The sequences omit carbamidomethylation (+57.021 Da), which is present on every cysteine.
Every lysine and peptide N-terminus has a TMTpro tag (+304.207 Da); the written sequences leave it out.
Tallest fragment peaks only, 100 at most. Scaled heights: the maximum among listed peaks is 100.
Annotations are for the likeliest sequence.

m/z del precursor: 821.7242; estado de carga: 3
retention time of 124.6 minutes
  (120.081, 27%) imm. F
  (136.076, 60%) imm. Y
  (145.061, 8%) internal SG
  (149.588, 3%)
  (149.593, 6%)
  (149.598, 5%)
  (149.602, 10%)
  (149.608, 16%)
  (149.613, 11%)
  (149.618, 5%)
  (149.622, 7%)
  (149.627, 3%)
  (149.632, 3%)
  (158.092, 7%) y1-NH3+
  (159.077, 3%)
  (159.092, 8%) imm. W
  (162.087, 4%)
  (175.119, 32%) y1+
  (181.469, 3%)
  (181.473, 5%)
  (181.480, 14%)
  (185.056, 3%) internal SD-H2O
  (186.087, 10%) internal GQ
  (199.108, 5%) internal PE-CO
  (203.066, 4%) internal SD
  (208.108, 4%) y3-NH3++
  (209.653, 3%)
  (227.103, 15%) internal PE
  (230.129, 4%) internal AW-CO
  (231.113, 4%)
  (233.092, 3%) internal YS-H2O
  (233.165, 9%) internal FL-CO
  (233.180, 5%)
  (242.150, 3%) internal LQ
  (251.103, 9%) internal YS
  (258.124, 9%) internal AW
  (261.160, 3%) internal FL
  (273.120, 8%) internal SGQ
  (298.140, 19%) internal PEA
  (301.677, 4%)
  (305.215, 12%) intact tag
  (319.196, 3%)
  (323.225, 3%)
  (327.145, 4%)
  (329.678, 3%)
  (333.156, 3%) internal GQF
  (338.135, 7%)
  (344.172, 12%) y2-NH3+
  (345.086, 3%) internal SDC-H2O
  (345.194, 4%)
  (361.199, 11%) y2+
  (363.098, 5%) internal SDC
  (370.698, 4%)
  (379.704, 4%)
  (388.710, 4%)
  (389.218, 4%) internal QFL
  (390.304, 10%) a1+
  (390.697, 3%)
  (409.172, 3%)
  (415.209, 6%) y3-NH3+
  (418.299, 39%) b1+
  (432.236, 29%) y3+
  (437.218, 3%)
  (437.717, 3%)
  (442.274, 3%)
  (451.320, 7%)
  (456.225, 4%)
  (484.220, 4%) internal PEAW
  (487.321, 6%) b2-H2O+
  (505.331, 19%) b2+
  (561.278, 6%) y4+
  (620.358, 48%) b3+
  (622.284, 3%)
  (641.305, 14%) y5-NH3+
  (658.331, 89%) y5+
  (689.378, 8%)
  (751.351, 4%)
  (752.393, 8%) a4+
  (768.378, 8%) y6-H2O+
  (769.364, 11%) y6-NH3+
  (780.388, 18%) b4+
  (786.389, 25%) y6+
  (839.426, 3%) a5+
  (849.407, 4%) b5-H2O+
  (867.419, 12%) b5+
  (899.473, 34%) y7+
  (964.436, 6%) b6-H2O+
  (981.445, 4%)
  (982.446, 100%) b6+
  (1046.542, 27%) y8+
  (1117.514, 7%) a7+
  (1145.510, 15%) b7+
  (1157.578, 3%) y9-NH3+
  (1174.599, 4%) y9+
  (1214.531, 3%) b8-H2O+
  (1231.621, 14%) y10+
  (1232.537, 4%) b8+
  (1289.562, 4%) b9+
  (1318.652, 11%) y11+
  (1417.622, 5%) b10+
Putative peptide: LSDCSDYSGQFLQPEAWR
Assignment confidence: secure
Alternative assignments: none in contention
Modifications: only the fixed ones
Molecular formula: C102[13C]7H160N26[15N]2O35S
Intensity explained: 82%
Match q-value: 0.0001
Order taken from the database: none

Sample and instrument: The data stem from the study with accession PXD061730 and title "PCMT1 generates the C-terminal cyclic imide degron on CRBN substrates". Species in the dataset: Homo sapiens and Mus musculus. Experimental condition: run type: fraction series; material: hippocampus; tmt channels: wild type and Crbn knockout mice (4 each); fraction: 7. Cleavage enzyme: trypsin. Note that the data were acquired on Orbitrap Eclipse with HCD fragmentation.